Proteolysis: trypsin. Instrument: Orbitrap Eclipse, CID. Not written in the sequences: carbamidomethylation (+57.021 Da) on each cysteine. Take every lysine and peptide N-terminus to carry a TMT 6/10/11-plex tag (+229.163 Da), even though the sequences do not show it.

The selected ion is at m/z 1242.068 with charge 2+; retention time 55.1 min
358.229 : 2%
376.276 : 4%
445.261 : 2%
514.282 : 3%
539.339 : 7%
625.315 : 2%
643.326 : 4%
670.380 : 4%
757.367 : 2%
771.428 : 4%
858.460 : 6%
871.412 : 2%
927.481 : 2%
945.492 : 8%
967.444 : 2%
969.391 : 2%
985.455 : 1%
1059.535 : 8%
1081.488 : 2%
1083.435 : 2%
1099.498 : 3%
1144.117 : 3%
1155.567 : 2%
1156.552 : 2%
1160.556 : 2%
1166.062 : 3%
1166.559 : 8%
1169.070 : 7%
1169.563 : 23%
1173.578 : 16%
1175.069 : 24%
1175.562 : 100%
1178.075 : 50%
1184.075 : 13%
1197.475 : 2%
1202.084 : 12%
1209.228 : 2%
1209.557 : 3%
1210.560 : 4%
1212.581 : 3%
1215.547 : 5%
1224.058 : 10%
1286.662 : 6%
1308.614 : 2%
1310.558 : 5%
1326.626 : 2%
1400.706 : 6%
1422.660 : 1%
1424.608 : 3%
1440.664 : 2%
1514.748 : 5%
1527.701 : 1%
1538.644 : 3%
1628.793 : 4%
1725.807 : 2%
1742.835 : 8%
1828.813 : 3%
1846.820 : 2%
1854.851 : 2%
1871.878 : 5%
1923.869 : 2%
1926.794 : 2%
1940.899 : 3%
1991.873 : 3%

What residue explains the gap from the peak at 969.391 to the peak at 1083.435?
The residue mass of asparagine (N) is 114.043, which matches the gap of 114.044.

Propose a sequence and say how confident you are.
QSS(ph)ENNNNINNSSTMYK (confidence 0.95)

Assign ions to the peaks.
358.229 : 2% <b1>
376.276 : 4% <y1>
445.261 : 2% <b2>
514.282 : 3% <b3-H3PO4>
539.339 : 7% <y2>
625.315 : 2% <unassigned>
643.326 : 4% <b4-H3PO4>
670.380 : 4% <y3>
757.367 : 2% <b5-H3PO4>
771.428 : 4% <y4>
858.460 : 6% <y5>
871.412 : 2% <b6-H3PO4>
927.481 : 2% <y6-H2O>
945.492 : 8% <y6>
967.444 : 2% <unassigned>
969.391 : 2% <b6>
985.455 : 1% <b7-H3PO4>
1059.535 : 8% <y7>
1081.488 : 2% <unassigned>
1083.435 : 2% <b7>
1099.498 : 3% <b8-H3PO4>
1144.117 : 3% <unassigned>
1155.567 : 2% <y8-H2O>
1156.552 : 2% <y8-NH3>
1160.556 : 2% <unassigned>
1166.062 : 3% <unassigned>
1166.559 : 8% <unassigned>
1169.070 : 7% <unassigned>
1169.563 : 23% <unassigned>
1173.578 : 16% <y8>
1175.069 : 24% <unassigned>
1175.562 : 100% <unassigned>
1178.075 : 50% <unassigned>
1184.075 : 13% <unassigned>
1197.475 : 2% <b8>
1202.084 : 12% <unassigned>
1209.228 : 2% <unassigned>
1209.557 : 3% <unassigned>
1210.560 : 4% <unassigned>
1212.581 : 3% <b9-H3PO4>
1215.547 : 5% <unassigned>
1224.058 : 10% <unassigned>
1286.662 : 6% <y9>
1308.614 : 2% <unassigned>
1310.558 : 5% <b9>
1326.626 : 2% <b10-H3PO4>
1400.706 : 6% <y10>
1422.660 : 1% <unassigned>
1424.608 : 3% <b10>
1440.664 : 2% <b11-H3PO4>
1514.748 : 5% <y11>
1527.701 : 1% <b12-H3PO4>
1538.644 : 3% <b11>
1628.793 : 4% <y12>
1725.807 : 2% <y13-NH3>
1742.835 : 8% <y13>
1828.813 : 3% <unassigned>
1846.820 : 2% <b15-H3PO4>
1854.851 : 2% <y14-NH3>
1871.878 : 5% <y14>
1923.869 : 2% <unassigned>
1926.794 : 2% <b15-H2O>
1940.899 : 3% <y15-H3PO4>
1991.873 : 3% <unassigned>

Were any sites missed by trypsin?
None.

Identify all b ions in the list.
b1, b2, b6, b7, b8, b9, b10 and b11.

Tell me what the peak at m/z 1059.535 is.
You are looking at y7 at m/z 1059.535, which corresponds to the last 7 residues (NSSTMYK), charge 1+.